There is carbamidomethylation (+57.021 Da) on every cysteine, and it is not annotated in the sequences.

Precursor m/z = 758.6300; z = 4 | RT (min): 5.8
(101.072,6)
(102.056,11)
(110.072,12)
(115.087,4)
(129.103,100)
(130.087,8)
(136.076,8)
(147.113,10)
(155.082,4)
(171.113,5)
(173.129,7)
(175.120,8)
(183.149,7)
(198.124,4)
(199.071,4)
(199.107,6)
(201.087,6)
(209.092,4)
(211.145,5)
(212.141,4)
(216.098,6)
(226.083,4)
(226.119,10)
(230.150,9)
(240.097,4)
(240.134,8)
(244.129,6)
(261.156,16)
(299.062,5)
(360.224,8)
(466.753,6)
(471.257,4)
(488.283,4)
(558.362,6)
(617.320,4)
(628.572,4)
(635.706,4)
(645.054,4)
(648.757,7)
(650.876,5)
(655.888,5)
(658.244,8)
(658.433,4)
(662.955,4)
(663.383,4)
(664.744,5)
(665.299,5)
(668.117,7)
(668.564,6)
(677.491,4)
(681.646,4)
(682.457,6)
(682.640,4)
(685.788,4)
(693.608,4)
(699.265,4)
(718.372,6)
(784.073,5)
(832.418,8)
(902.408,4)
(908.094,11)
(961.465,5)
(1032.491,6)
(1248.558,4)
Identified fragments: 101.072 = immonium Q, 102.056 = immonium E, 129.103 = y1-H2O, 130.087 = y1-NH3, 147.113 = y1, 198.124 = b2-H2O, 199.107 = b2-NH3, 244.129 = y2-NH3, 261.156 = y2, 360.224 = y3, 471.257 = y4-NH3, 488.283 = y4, 558.362 = b5, 617.320 = y5, 718.372 = y6, 832.418 = y7, 961.465 = y8, 1032.491 = y9, 1248.558 = y11
Best match: KSLTKPLAENEEGEKQSEAENTEQVNK selected as M+1
Confidence in the match: highly likely
Chemical formula: C125H208N36O51; Calculated monoisotopic mass: 3029.4789 Da; Matched intensity: 47%; Bond coverage: 11 of 26; Source protein: Protein FAM114A2 (FAM114A2, Q9NRY5); Location: 342-368

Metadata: This sample is of Homo sapiens origin. Experimental condition: strain: HUVEC (primary human umbilical vein endothelial cells); material: endothelial cells; treatment: interleukin 1-beta; extract: cytoplasmic fraction; method: Q Exactive, data-dependent acquisition, label-free. Digestion of the proteins employed trypsin. Note that fragmentation was by HCD.